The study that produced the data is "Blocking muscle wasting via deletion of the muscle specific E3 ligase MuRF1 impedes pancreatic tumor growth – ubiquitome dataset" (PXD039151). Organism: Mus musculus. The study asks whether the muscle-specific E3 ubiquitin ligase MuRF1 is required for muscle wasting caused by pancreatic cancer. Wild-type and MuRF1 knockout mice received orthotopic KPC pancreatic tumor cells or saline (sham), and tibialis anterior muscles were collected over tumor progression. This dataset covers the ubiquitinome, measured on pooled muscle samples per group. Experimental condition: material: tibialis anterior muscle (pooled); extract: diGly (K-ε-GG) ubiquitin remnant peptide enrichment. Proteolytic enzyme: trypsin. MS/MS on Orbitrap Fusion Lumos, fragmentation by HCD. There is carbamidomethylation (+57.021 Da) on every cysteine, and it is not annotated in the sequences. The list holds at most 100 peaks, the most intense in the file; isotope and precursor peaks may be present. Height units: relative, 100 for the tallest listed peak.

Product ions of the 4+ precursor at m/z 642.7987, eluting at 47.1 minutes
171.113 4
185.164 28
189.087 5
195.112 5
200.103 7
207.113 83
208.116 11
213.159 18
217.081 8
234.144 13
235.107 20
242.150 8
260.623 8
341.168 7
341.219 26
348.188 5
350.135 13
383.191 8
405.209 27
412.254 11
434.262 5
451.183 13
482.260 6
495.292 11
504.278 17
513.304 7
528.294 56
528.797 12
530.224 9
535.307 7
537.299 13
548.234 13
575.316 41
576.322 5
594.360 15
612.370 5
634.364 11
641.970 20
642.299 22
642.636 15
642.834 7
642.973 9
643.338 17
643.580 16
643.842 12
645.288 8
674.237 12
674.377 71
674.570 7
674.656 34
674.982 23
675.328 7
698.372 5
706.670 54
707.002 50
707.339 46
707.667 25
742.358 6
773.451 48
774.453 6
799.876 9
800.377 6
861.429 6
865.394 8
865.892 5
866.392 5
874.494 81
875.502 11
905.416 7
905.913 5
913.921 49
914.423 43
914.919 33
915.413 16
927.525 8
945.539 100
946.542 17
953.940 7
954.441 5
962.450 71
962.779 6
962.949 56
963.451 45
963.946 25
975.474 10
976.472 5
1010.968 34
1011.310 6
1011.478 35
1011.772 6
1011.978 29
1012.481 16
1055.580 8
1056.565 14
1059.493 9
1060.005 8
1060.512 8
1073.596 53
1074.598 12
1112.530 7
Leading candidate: SFDTPPPPMDEK[GG]HNYYTSISK
Conf.: confident
Chemical formula: C114H166N28O38S
Monoisotopic mass: 2567.1639 Da
Precursor mass error: +0.7 ppm
Share of listed intensity explained: 47%
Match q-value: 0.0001
Stretches of unproven order: S1-F2, E11-K12, S18-I19, S20-K21
Ion assignments:
- 207.113: a2
- 962.450: y15^2
- 962.949: y15^2 isotope
- 706.670: y17^3
- 707.002: y17^3 isotope
- 913.921: y14^2
- 707.339: y17^3 2nd isotope
- 963.451: y15^2 2nd isotope
- 914.423: y14^2 isotope
- 1011.478: y16^2 isotope
- 1010.968: y16^2
- 914.919: y14^2 2nd isotope
- 1011.978: y16^2 2nd isotope
- 707.667: y17^3 3rd isotope
- 963.946: y15^2 3rd isotope
- 235.107: b2
- 1012.481: y16^2 3rd isotope
- 915.413: y14^2 3rd isotope
- 350.135: b3
- 451.183: b4
- 548.234: b5
- 234.144: y2
- 208.116: a2 isotope
- 975.474: y8
- 799.876: y12^2
- 1059.493: y17^2
- 530.224: b5-18
- 865.394: y13^2
- 645.288: b6
- 905.416: y14-17^2
- 1112.530: y9
- 535.307: y5
- 953.940: y15-17^2
- 861.429: y7
- 800.377: y12^2 isotope
- 742.358: y11^2
- 434.262: y4
- 976.472: y8 isotope
- 905.913: y14-17^2 isotope
- 698.372: y6
- 865.892: y13^2 isotope
- 866.392: y13^2 2nd isotope
- 954.441: y15-17^2 isotope
Probably mixed in: VLQATVVAVGSGGK, 2+, precursor 643.38. Ions: b2 213.159, b3 341.219, y4 348.188, y5 405.209, b4 412.254, y6 504.278, b5 513.304, y7 575.316, b6 612.370, y9 773.451, y10 874.494, y11 945.539, y12 1073.596